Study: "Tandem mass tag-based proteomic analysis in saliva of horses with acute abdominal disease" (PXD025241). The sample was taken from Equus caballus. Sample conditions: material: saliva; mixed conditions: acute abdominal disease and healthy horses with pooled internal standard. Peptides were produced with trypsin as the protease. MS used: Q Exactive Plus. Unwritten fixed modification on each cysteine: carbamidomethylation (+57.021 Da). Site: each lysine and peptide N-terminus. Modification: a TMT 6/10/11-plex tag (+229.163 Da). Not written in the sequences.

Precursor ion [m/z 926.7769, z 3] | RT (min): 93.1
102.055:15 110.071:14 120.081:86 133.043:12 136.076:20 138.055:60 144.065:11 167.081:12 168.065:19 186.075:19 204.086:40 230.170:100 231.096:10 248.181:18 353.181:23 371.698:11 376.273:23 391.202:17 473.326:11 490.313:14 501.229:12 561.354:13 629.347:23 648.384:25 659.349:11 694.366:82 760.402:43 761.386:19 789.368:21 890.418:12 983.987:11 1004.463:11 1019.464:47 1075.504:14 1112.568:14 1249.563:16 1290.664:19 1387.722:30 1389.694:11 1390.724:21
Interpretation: VNGECTEFSAVADKTEEDGVY
Confidence: 0.70
Measured neutral mass: 2777.309 Da
Explained peaks:
102.055 15 imm(E)
110.071 14 ?
120.081 86 imm(F)
133.043 12 imm(C(cam))
136.076 20 imm(Y)
138.055 60 ?
144.065 11 ?
167.081 12 ?
168.065 19 ?
186.075 19 ?
204.086 40 ?
230.170 100 whole tag
231.096 10 ?
248.181 18 ?
353.181 23 ?
371.698 11 ?
376.273 23 ?
391.202 17 ?
473.326 11 ?
490.313 14 ?
501.229 12 ?
561.354 13 ?
629.347 23 b4+
648.384 25 ?
659.349 11 ?
694.366 82 ?
760.402 43 ?
761.386 19 ?
789.368 21 b5+
890.418 12 b6+
983.987 11 b14++
1004.463 11 ?
1019.464 47 b7+
1075.504 14 y17++
1112.568 14 ?
1249.563 16 ?
1290.664 19 ?
1387.722 30 ?
1389.694 11 ?
1390.724 21 ?